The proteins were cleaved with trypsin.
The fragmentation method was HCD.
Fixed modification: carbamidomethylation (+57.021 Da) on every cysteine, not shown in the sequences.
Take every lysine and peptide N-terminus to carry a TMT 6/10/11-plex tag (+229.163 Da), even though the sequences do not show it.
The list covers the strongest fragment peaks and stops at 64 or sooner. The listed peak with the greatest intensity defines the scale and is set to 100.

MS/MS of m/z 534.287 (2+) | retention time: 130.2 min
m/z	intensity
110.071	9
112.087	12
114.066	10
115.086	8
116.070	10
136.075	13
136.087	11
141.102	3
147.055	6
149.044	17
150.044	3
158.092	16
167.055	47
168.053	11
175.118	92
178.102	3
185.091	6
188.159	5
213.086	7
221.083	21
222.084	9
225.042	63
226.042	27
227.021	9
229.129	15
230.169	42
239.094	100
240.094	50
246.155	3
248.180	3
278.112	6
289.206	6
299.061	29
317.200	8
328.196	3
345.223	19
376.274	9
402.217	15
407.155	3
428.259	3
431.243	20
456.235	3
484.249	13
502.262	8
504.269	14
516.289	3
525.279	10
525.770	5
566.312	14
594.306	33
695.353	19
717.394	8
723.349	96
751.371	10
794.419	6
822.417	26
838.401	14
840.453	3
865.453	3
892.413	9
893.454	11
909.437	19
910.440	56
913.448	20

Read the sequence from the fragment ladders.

Precursor record: m/z 534.287 | charge 2+ | neutral mass 1066.559 Da.

y ions, from the C-terminus, starting at water plus a proton (19.018):
y1 175.118: +156.100 = R
y2 246.155: +71.037 = A
y3 345.223: +99.068 = V
y? 751.371: +406.148 = an open gap
Spacing between the final y ion and MH+: 316.20 = S with the terminal +229.16

Starting from a proton (1.007), the b series reads from the N-terminus:
b1 317.200: +316.193 = S with the terminal +229.16
b2 431.243: +114.043 = N
b3 594.306: +163.063 = Y
b4 723.349: +129.043 = E
b5 822.417: +99.068 = V
b6 893.454: +71.037 = A
Gap from the last b ion to MH+ - H2O: 156.10 = R

Match = SNYEVAR, mass (calc.) = 1066.561 Da.

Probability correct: 0.99
Identified fragments: immonium R-17 112.087, immonium Y 136.075, y1-17 158.092, y1 175.118, y2-17 229.129, whole tag 230.169, y2 246.155, a1 289.206, b1 317.200, y3-17 328.196, y3 345.223, internal-NYE 407.155, b2 431.243, parent-18^2+ 525.279, parent-17^2+ 525.770, a3 566.312, b3 594.306, a4 695.353, b4 723.349, y6 751.371, a5 794.419, b5 822.417, a6 865.453, b6 893.454